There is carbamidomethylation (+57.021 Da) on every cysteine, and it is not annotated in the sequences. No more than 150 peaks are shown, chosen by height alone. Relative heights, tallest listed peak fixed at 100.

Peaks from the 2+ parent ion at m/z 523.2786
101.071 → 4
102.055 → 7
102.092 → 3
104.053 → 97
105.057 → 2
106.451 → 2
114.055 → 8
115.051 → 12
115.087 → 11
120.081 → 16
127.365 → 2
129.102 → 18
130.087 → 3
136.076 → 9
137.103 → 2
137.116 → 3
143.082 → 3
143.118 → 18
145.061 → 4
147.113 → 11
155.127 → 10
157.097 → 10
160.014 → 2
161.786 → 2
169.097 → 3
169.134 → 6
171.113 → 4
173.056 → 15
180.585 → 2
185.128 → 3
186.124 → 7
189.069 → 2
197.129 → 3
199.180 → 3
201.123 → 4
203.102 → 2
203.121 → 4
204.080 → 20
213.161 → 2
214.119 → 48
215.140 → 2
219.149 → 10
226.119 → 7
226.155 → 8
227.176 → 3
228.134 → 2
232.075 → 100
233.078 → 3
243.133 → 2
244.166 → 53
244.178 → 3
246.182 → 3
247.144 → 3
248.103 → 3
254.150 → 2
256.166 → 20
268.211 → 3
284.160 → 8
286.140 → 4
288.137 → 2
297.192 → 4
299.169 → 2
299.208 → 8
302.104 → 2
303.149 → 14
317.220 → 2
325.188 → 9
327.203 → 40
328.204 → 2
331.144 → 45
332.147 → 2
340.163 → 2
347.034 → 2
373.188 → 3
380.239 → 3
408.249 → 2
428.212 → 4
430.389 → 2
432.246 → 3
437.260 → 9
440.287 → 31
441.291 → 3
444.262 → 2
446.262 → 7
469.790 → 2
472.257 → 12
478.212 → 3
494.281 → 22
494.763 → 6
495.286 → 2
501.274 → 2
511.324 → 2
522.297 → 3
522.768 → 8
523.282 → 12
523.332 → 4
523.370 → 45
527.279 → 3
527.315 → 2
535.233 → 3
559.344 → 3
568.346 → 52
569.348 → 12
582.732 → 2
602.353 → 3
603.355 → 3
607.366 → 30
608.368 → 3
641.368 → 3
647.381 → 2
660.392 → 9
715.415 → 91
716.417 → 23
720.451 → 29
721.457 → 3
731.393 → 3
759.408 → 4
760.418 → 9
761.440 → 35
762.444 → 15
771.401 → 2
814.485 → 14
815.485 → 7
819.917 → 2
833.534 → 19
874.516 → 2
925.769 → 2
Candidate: (carb)-GMVFGAPVPK
Estimated confidence: 99%
Theoretical neutral mass: 1044.5426 Da
Intensity explained: 53%
Cleavages seen: 7 of 9
Taxon: Homo sapiens
Measured neutral mass: 1044.543 Da
Stretches of unproven order: G1-M2, P7-V8
What each peak is: [(104.053, "Imm-M"), (105.057, "Imm-M isotope"), (120.081, "Imm-F"), (129.102, "y1-H2O"), (130.087, "y1-NH3"), (147.113, "y1"), (169.097, "internal-AP"), (169.134, "internal-PV-CO"), (197.129, "internal-PV"), (204.080, "a2"), (219.149, "internal-VF-CO"), (226.119, "internal-GAP"), (226.155, "y2-H2O"), (232.075, "b2"), (233.078, "b2 isotope"), (244.166, "y2"), (247.144, "internal-VF"), (256.166, "y5 2+"), (303.149, "a3"), (325.188, "internal-GAPV"), (331.144, "b3"), (332.147, "b3 isotope"), (373.188, "internal-FGAP"), (440.287, "y4"), (441.291, "y4 isotope"), (478.212, "b4"), (511.324, "y5"), (523.282, "prec 2+"), (535.233, "b5"), (568.346, "y6"), (569.348, "y6 isotope"), (715.415, "y7"), (716.417, "y7 isotope"), (814.485, "y8"), (815.485, "y8 isotope")]

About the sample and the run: Organism(s): Homo sapiens. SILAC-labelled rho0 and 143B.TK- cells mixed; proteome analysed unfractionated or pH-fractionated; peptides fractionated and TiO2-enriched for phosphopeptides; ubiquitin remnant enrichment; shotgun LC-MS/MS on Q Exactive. The enzyme used for digestion was trypsin. The spectra were recorded with HCD fragmentation.